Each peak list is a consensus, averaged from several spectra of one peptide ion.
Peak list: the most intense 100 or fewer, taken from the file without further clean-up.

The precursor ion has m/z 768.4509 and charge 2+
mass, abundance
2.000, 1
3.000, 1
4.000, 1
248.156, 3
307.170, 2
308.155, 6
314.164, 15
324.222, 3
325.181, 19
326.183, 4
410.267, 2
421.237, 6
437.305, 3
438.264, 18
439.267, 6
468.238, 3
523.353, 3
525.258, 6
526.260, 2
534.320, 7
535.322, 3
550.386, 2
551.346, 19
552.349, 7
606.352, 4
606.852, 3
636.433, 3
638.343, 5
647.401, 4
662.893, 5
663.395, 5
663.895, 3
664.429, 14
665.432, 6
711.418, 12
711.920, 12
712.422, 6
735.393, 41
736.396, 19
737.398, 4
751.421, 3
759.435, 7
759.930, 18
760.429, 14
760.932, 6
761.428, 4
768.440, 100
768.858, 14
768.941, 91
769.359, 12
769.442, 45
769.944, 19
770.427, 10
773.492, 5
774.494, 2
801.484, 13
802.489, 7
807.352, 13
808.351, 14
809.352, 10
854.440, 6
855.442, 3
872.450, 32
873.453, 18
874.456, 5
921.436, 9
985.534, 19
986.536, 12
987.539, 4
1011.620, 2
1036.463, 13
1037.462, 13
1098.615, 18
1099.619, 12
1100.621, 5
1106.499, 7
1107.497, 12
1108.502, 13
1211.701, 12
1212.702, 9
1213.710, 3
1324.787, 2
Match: NPILLLHPLGGYTK
Posterior probability: 0.99
PTMs: none
Formula: C73H118N18O18
Share of listed intensity explained: 83%
Cleavages seen: 11 of 13
Order taken from the database: G11-Y12, T13-K14
Assigned peaks:
mz,ion
768.440,p²⁺
768.941,p²⁺+i
769.442,p²⁺+2i
735.393,y7
872.450,y8
985.534,y9
325.181,b3
736.396,y7+i
551.346,b5
769.944,p²⁺+3i
1098.615,y10
759.930,p-NH3²⁺
438.264,b4
873.453,y8+i
760.429,p-NH3²⁺+i
664.429,b6
801.484,b7
1211.701,y11
1099.619,y10+i
986.536,y9+i
711.920,y13²⁺+i
711.418,y13²⁺
1212.702,y11+i
759.435,p-H2O²⁺
552.349,b5+i
534.320,b5-NH3
802.489,b7+i
308.155,b3-NH3
712.422,y13²⁺+2i
760.932,p-NH3²⁺+2i
439.267,b4+i
665.432,b6+i
854.440,y8-H2O
525.258,y5
421.237,b4-NH3
662.893,y12²⁺
638.343,y6
874.456,y8+2i
773.492,a7
663.395,y12²⁺+i
1100.621,y10+2i
987.539,y9+2i
737.398,y7+2i
761.428,p-NH3²⁺+3i
647.401,b6-NH3
606.352,y11²⁺
326.183,b3+i
523.353,a5
437.305,internal PILL
855.442,y8-H2O+i
1213.710,y11+2i
636.433,a6
606.852,y11²⁺+i
535.322,b5-NH3+i
324.222,internal PIL
663.895,y12²⁺+2i
248.156,y2
468.238,y4
526.260,y5+i
1324.787,y12
550.386,internal PILLL
307.170,b3-H2O
410.267,a4
1011.620,b9
774.494,a7+i

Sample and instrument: The specimen is from Zea mays. Fragmentation by CID.